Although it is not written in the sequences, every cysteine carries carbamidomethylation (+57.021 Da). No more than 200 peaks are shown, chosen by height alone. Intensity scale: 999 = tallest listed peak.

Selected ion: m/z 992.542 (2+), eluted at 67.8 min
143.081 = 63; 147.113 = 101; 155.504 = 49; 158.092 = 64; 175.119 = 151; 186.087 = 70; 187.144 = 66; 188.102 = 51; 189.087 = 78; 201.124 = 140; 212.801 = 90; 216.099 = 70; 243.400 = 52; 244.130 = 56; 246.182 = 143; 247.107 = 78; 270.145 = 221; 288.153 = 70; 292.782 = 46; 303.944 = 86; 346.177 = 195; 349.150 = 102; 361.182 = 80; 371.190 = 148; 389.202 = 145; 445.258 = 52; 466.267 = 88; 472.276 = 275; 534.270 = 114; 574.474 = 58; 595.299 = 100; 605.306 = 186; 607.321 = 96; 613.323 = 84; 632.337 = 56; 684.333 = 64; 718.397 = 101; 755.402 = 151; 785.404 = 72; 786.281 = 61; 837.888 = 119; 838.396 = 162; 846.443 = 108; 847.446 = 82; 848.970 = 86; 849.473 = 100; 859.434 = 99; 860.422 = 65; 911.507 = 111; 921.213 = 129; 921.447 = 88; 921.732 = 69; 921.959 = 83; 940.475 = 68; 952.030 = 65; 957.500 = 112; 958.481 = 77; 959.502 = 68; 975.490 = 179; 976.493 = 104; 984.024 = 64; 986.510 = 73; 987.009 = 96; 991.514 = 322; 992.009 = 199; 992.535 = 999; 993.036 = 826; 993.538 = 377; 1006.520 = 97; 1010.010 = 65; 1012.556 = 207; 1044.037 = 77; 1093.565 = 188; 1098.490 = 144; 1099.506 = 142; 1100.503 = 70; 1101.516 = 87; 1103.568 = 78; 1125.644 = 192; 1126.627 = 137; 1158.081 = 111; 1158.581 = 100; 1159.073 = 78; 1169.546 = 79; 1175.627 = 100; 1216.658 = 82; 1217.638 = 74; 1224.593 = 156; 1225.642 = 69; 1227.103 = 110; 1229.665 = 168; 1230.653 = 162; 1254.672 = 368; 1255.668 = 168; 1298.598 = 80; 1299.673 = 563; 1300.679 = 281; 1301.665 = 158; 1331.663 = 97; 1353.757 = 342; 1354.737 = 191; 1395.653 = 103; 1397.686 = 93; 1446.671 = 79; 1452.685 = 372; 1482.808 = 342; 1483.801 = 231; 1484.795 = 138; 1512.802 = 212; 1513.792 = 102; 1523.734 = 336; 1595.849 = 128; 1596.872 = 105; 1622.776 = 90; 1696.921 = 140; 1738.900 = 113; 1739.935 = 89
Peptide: TSVTLEVELTRPWPEVK
Match confidence: 0.99
Formula: C90H146N22O28
Calculated mass: 1983.0677 Da
Explained intensity: 41%
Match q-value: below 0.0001
Species: Mus musculus
Order taken from the database: T1-S2, P12-W13, P14-E15
Fragment matches: 147.113: y1, 246.182: y2, 472.276: y4, 755.402: y6, 911.507: y7, 1012.556: y8, 1125.644: y9, 1254.672: y10, 1353.757: y11, 1482.808: y12, 1595.849: y13, 1696.921: y14, 848.970: y14++, 189.087: b2, 288.153: b3, 389.202: b4, 859.434: b8, 1229.665: b11, 1512.802: b13, 1738.900: b15, 270.145: b3-H2O, 371.190: b4-H2O, 613.323: b6-H2O, 984.024: p-NH3++, 992.535: p++, 849.473: y14++ isotope, 993.036: p++ isotope, 993.538: p++ 2nd isotope, 1255.668: y10 isotope, 1483.801: y12 isotope, 1484.795: y12 2nd isotope
Probably mixed in: YTVVAGGNMSTANLFVEGR (2+), giving 175.119: y1, 361.182: y3, 607.321: y5, 1093.565: y10, 1452.685: y14

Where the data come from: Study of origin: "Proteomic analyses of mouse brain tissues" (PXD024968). The sample is from Mus musculus. For digestion, trypsin was used. Measured on Q Exactive HF (HCD).